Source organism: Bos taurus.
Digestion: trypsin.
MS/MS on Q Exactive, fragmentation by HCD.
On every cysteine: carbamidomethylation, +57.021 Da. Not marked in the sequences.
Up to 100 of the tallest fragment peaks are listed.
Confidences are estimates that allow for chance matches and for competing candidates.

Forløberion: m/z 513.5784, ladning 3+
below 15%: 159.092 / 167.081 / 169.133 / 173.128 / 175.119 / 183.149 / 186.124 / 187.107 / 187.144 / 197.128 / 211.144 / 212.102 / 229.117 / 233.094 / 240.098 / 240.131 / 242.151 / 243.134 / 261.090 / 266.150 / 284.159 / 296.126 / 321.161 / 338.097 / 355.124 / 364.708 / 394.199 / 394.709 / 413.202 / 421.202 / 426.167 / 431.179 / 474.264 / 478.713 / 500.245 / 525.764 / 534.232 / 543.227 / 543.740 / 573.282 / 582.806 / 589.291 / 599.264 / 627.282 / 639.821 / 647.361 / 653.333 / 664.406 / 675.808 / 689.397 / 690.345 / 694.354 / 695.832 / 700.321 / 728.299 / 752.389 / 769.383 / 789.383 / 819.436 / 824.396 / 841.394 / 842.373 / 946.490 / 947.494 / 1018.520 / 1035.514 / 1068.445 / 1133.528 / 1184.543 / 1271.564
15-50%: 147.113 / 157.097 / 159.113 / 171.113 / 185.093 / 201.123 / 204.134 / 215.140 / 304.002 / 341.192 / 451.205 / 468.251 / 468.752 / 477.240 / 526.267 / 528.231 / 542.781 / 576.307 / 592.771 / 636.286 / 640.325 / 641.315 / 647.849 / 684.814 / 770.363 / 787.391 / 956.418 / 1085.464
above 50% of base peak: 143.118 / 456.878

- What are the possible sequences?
  GIPSVEDAENWHGK
Estimated probability: 0.99

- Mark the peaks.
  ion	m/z
a2	143.118
y1	147.113
immonium W	159.092
b2	171.113
y2-H2O	186.124
y2-NH3	187.107
y2	204.134
internal PSV-H2O	266.150
internal PSV	284.159
y5++	321.161
y3	341.192
internal PSVE	413.202
y7++	421.202
internal SVED	431.179
y12+++	456.878
y8++	478.713
internal PSVED	528.231
y9-H2O++	534.232
y10++	592.771
internal PSVEDA	599.264
y11-H2O++	627.282
y11++	636.286
y5	641.315
y12-H2O++	675.808
y12++	684.814
b8	769.383
y6	770.363
y7	841.394
y8	956.418
y9-NH3	1068.445
y9	1085.464
y10	1184.543
y11	1271.564